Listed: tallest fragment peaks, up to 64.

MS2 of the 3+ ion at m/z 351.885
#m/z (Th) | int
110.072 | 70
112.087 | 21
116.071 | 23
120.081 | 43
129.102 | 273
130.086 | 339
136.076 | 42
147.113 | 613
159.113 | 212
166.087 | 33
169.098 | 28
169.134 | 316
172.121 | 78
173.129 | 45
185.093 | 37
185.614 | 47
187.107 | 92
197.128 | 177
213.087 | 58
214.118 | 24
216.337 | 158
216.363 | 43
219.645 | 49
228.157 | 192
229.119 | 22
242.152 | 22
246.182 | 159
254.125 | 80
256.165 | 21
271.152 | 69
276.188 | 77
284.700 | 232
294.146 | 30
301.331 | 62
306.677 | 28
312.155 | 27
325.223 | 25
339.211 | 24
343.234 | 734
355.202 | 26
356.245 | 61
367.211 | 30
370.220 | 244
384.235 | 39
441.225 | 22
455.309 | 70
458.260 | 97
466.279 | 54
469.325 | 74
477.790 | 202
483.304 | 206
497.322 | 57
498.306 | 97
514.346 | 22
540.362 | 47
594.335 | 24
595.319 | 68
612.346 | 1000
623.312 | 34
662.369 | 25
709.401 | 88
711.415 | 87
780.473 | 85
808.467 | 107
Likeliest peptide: VNRLIDPVK (99%)
Modifications: none
Formula: C47H84N14O13
Theoretical neutral mass: 1052.6342 Da
Cleavages seen: 8 of 8
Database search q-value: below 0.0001
Protein: DmX-like protein 2 (Dmxl2, Q8BPN8)
Taxon: Mus musculus
Order not fixed by the main ion series: none
Interpreted peaks:
343.234,y3
147.113,y1
130.086,y1-NH3
169.134,internal PV-CO
129.102,y1-H2O
370.220,b3
483.304,b4
477.790,y8++
197.128,internal PV
246.182,y2
808.467,b7
458.260,y4
498.306,internal RLID
711.415,b6
780.473,a7
172.121,y3++
455.309,a4
271.152,internal NR
213.087,internal DP
497.322,internal NRLI
466.279,b4-NH3
185.614,b3++
384.235,internal NRL
185.093,internal DP-CO
312.155,internal DPV
325.223,y3-H2O
214.118,b2
229.119,internal ID
112.087,immonium R-NH3

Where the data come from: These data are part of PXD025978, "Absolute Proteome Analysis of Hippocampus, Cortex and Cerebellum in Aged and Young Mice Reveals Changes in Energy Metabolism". Material from Mus musculus was analysed. Sample conditions: strain: C57BL/10J; extract: SDS lysate, MED FASP LysC and trypsin digest. Proteins were subjected to digestion with trypsin. The spectra come from Q Exactive HF, and fragmentation was by HCD.